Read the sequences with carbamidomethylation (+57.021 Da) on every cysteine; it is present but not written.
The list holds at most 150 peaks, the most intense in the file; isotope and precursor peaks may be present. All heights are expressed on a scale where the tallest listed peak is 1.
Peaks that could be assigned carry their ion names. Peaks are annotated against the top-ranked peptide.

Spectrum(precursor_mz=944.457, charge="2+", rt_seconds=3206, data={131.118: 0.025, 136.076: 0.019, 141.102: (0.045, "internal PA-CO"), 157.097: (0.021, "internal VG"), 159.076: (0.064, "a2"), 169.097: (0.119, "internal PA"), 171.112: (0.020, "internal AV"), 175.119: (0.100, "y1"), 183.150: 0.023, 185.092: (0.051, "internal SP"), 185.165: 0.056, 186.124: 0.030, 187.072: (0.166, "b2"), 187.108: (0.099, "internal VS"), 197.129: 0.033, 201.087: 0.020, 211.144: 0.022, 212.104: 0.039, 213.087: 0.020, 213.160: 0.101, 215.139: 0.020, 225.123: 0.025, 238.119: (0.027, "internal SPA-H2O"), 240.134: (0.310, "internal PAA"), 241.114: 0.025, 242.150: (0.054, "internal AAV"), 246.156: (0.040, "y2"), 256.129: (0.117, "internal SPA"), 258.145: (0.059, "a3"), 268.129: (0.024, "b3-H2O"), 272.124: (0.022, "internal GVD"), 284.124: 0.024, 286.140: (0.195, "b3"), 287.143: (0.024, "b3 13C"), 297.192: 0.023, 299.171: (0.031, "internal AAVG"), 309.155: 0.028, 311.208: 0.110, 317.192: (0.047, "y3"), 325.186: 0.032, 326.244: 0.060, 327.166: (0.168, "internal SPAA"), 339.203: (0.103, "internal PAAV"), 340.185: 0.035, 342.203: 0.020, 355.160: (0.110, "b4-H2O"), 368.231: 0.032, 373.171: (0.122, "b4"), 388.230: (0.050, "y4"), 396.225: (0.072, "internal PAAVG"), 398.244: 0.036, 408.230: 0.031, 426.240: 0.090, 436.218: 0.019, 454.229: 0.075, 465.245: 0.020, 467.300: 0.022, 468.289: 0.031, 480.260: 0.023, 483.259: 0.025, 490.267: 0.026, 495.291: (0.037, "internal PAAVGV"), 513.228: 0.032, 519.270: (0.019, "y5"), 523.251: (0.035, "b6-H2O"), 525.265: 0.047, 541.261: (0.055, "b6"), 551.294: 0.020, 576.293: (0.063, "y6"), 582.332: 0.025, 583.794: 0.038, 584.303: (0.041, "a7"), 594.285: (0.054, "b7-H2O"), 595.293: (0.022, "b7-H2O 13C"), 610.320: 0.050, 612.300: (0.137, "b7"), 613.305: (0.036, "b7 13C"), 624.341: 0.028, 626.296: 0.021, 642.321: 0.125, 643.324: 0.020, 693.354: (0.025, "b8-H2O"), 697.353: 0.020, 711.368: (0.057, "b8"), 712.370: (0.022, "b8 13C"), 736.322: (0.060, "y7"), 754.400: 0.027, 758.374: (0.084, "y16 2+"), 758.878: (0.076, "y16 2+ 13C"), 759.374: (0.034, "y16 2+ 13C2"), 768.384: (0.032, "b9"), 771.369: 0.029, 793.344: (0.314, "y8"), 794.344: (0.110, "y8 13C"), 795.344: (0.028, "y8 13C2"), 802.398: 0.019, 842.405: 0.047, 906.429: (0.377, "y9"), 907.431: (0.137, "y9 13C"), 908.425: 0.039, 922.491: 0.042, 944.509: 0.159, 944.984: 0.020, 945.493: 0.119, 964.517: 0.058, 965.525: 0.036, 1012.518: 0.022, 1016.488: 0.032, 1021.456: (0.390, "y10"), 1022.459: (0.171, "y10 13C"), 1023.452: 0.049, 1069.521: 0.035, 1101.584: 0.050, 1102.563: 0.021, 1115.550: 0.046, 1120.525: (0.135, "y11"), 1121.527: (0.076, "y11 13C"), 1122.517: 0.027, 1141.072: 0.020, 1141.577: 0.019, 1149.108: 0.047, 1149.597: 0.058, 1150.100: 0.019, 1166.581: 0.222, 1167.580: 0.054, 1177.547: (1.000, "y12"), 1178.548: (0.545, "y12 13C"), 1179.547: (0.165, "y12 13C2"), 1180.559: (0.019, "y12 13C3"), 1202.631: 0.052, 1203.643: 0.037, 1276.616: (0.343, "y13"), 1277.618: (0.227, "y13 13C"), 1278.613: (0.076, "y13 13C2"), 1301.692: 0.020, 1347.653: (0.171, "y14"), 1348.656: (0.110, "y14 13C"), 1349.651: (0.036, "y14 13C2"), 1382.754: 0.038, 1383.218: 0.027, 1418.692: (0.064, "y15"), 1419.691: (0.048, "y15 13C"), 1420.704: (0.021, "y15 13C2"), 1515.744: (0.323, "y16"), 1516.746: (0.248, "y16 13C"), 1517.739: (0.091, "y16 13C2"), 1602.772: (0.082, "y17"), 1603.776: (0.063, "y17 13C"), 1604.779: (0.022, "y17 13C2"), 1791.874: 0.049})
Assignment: DAVSPAAVGVDIGCGMAAAR - 0.99
Modified residues: only the fixed ones
Explained intensity: 73%
Bonds covered: 18 of 19
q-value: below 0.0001
Species: Frankia alni
Stretches of unproven order: D1-A2

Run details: The material is from Frankia alni ACN14a. The protease here was trypsin. Mass spectrometer used: Q Exactive.